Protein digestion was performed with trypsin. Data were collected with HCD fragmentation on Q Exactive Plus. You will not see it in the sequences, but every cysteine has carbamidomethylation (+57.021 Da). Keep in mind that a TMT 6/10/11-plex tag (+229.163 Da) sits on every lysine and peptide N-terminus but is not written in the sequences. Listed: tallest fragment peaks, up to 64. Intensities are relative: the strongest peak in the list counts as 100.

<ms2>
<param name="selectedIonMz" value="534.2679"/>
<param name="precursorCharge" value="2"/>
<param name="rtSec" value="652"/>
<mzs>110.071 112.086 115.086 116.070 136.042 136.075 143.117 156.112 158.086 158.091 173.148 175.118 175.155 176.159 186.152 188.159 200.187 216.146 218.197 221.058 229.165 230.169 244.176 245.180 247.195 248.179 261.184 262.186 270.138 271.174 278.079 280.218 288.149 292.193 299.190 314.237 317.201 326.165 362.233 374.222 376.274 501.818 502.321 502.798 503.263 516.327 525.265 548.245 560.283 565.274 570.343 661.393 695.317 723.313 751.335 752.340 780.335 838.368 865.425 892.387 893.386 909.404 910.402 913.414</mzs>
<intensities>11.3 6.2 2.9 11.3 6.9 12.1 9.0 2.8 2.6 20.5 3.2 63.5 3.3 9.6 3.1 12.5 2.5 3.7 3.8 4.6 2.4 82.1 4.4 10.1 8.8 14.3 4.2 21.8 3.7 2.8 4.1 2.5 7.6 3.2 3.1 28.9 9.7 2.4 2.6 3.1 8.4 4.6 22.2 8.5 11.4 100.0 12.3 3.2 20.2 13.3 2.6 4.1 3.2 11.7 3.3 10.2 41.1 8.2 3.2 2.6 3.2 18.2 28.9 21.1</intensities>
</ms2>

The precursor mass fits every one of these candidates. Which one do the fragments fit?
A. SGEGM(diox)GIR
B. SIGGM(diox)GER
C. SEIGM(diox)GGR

The answer is A. The b and y ion matches total 9 for A, 3 for B and 3 for C.

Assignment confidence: 90%
Matched peaks: {"y1": 175.118, "y5": 565.274, "y7": 751.335, "b1": 317.201, "b2": 374.222, "b3": 503.263, "b4": 560.283, "b5": 723.313, "b6": 780.335, "y1-NH3": 158.091, "y2-NH3": 271.174, "y5-NH3": 548.245, "a5": 695.317, "a6": 752.340, "prec-H2O 2+": 525.265, "GM(diox)G internal": 278.079, "imm. R-NH3": 112.086, "tag ion": 230.169}